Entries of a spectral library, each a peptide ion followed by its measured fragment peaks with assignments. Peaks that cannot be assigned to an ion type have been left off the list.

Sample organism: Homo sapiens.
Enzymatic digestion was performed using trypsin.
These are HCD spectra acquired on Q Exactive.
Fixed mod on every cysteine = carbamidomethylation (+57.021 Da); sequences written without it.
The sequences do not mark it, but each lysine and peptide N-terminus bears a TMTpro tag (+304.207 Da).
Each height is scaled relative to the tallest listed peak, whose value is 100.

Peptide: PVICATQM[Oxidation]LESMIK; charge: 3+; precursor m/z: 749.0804
101.07:14.5[imm(Q)] 230.11:13.1[int TQ]
305.21:19.0[intact tag] 451.32:100.0[y1]
473.34:18.9[a2] 501.34:75.7[b2]
564.40:65.8[y2] 614.42:95.6[b3]
695.44:20.9[y3] 774.45:41.3[b4]
782.48:34.2[y4] 845.49:34.4[b5]
911.52:17.1[y5] 928.52:12.4[b6-H2O]
946.53:22.6[b6] 1074.59:12.3[b7]
Probability: 99%